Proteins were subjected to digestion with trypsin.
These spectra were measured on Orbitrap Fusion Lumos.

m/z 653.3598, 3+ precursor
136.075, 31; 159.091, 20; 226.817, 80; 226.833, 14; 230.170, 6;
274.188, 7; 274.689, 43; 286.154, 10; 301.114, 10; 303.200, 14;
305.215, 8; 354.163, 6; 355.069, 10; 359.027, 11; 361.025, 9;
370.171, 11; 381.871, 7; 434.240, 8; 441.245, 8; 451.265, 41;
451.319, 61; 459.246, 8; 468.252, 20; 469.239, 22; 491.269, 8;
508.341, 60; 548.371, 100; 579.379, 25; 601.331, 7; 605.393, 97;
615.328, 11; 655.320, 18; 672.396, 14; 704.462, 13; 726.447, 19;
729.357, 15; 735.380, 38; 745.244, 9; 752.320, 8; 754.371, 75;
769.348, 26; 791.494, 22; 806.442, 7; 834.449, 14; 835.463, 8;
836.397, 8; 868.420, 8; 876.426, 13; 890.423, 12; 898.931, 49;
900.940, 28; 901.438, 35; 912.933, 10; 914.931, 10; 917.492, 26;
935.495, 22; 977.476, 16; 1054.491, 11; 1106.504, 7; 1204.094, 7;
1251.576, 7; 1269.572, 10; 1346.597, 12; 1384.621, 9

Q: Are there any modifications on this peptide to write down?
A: Yes, the peptide carries a TMTpro tag on K16.

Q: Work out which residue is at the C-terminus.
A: Residue: lysine (K).

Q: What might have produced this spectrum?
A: DANPGSQVWVLSVGPK(+304.21) (confident)

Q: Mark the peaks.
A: imm(W) at 159.091; y2²⁺ at 274.689; b3 at 301.114; y3²⁺ at 303.200; intact tag at 305.215; int PGSQ at 370.171; y1 at 451.319; int PGSQV at 469.239; y2 at 548.371; y3 at 605.393; int PGSQVW at 655.320; y4 at 704.462; b8-NH3 at 752.320; b8 at 769.348; y5 at 791.494; b10 at 1054.491

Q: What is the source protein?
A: Electron transfer flavoprotein subunit beta (etfB, Q6MRQ2), residues 51 to 66.